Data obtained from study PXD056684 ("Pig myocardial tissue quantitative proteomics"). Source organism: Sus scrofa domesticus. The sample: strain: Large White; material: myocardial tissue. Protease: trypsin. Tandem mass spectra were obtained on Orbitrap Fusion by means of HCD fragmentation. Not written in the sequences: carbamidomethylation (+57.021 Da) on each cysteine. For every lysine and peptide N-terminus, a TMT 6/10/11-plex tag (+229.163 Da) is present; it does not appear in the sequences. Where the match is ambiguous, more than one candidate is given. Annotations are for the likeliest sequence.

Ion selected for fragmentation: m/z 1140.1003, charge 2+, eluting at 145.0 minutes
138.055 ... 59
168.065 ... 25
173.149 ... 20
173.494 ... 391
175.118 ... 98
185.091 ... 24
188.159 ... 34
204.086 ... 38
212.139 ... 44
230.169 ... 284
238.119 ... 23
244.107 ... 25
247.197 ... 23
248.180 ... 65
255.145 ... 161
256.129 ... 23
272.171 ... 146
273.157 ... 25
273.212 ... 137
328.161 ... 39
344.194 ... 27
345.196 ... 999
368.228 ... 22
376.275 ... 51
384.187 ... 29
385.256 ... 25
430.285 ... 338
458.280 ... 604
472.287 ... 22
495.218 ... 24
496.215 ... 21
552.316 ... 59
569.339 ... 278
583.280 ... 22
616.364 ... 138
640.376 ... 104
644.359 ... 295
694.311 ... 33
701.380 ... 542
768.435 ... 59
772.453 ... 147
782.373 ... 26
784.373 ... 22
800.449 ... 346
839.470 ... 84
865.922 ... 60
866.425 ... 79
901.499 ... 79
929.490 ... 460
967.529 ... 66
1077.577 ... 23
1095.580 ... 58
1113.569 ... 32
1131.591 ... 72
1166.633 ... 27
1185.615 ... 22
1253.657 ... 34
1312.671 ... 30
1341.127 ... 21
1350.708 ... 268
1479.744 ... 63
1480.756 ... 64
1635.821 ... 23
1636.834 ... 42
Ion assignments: 175.118 y1 | 185.091 internal PS | 230.169 cleaved tag | 238.119 internal PSA-H2O | 244.107 internal WG | 255.145 y2-NH3 | 256.129 internal PSA | 272.171 y2 | 328.161 internal AQQ | 345.196 b1 | 368.228 y3-NH3 | 384.187 internal PSAQ | 385.256 y3 | 430.285 a2 | 458.280 b2 | 472.287 y4 | 552.316 y5-NH3 | 569.339 y5 | 583.280 internal PSAQQA | 616.364 a3 | 640.376 y6 | 644.359 b3 | 701.380 b4 | 768.435 y7 | 772.453 a5 | 800.449 b5 | 839.470 y8 | 901.499 a6 | 929.490 b6 | 967.529 y9 | 1077.577 y10-H2O | 1095.580 y10 | 1113.569 b8 | 1131.591 precursor-NH3(2+) | 1166.633 y11 | 1253.657 y12 | 1312.671 b10 | 1350.708 y13 | 1479.744 y14 | 1480.756 y14+i
Sequence: DIWGVEPSAQQAQAPSLPR
ID confidence: high, 99%
Modifications: only the fixed ones; Calculated monoisotopic mass: 2278.1909 Da; Precursor neutral mass: 2278.186 Da; Stretches of unproven order: none